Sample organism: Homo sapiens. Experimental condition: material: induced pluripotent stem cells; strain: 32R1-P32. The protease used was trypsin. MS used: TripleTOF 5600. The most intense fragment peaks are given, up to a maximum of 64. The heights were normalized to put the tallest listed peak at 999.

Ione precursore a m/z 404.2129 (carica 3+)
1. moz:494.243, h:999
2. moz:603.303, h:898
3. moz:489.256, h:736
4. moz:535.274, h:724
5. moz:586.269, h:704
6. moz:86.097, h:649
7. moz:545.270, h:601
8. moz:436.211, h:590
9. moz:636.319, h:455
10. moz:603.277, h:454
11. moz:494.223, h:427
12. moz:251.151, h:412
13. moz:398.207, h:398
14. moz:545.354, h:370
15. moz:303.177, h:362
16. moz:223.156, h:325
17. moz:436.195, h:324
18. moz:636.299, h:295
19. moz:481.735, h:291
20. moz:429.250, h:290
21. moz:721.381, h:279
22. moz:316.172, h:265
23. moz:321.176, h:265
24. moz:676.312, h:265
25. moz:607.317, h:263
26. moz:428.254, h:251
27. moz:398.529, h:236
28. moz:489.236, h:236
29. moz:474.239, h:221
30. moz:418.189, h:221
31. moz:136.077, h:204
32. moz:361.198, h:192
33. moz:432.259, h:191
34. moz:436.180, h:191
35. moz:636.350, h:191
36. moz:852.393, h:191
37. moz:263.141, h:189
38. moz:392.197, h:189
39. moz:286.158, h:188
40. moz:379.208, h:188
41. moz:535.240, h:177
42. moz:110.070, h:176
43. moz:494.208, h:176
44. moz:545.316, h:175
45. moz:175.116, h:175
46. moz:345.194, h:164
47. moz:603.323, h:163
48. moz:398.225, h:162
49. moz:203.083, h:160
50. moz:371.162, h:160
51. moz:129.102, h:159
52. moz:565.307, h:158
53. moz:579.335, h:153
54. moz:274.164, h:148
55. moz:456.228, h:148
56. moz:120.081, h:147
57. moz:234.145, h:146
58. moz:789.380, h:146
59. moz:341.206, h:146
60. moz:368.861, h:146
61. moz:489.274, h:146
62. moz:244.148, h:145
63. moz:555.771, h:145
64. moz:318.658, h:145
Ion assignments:
234.145	y2
321.176	y3
436.211	y4
535.274	y5
636.319	y6
318.658	y6(2+)
392.197	y7(2+)
428.254	b4
129.102	y1-18
418.189	y4-18
398.207	precursor-18(3+)
86.097	imm. L/I
120.081	imm. F
Potential peptides:
* VLQSFTVDSSK (confident, 99%)
PTMs: none | Molecular formula: C53H87N13O19 | Theoretical neutral mass: 1209.6241 Da | Precursor error: -6.0 ppm | Matched intensity: 23% | Bonds covered: 6 of 10 | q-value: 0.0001 | Source protein: Filamin-B (FLNB, O75369) | Taxon: Homo sapiens | Precursor neutral mass: 1209.617 Da | Order taken from the database: V1-S4, S10-K11